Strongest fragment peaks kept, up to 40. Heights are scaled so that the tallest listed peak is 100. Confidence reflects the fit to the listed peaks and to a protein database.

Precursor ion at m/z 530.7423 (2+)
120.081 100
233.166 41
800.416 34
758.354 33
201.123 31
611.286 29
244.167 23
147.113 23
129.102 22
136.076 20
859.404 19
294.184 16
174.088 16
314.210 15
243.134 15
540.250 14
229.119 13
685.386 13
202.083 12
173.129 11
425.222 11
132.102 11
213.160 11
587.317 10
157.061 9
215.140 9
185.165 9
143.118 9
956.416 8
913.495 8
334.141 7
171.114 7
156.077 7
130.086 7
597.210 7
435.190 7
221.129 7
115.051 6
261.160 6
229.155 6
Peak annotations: imm(F) = 120.081; y1-H2O = 129.102; y1-NH3 = 130.086; y1 = 147.113; a2 = 174.088; b2 = 202.083; y2 = 294.184; int. FAD = 334.141; y3 = 425.222; int. TFAD = 435.190; y4 = 540.250; y5 = 611.286; y6 = 758.354; y7 = 859.404
Sequence: NSTFADMFK
Confidence: high, 99%
Not ruled out: none found
Mods: none | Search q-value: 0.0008 | Protein: transketolase (tktb, Q6PHI8) | Residues: 347-355 | Precursor neutral mass: 1059.470 Da | Order taken from the database: N1-S2

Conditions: The material is from Danio rerio. Sample details: material: gut; genotype: wild type. Proteins were digested with trypsin. Peptides were fragmented with HCD and the spectra were recorded on Orbitrap Exploris 480.